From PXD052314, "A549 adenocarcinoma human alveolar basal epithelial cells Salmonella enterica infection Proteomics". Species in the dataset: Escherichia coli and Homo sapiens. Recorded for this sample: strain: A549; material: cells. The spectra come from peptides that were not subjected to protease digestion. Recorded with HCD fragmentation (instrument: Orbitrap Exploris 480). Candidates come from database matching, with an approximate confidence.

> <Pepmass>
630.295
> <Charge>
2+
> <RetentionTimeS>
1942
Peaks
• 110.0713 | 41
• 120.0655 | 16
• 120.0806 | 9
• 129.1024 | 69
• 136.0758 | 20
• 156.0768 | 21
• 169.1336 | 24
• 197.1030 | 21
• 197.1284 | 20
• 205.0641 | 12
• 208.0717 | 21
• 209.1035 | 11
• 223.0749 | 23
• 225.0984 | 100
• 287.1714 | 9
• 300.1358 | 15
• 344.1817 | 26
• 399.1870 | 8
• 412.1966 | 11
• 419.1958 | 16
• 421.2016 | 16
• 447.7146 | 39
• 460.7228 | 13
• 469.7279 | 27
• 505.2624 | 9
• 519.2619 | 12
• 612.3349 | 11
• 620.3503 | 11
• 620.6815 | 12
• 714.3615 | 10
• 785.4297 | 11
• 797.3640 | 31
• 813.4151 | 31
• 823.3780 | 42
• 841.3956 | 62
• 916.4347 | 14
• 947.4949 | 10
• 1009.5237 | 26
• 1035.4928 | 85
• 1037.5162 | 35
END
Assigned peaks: {"120.0655": "y1", "223.0749": "y2", "419.1958": "y4", "1035.4928": "y9", "225.0984": "b2", "841.3956": "b7", "421.2016": "b7(2+)", "469.7279": "b8(2+)", "1037.5162": "b9", "519.2619": "b9(2+)", "205.0641": "y2-H2O", "823.3780": "b7-H2O", "412.1966": "b7-H2O(2+)", "460.7228": "b8-H2O(2+)", "197.1030": "a2", "1009.5237": "a9", "169.1336": "internal PV-CO", "197.1284": "internal PV", "300.1358": "internal PVC", "714.3615": "internal PRDFTP", "110.0713": "H immonium", "120.0806": "F immonium"}
Peptide call: SHPRDFTPVCT (confidence 0.99)
Mods: none
Calculated monoisotopic mass: 1258.5765 Da
Bond coverage: 5 of 10
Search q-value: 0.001
From protein: Peroxiredoxin-6 (PRDX6, P30041)
Organism: Homo sapiens
Measured neutral mass: 1258.575 Da
Order taken from the database: S1-H2, P3-T7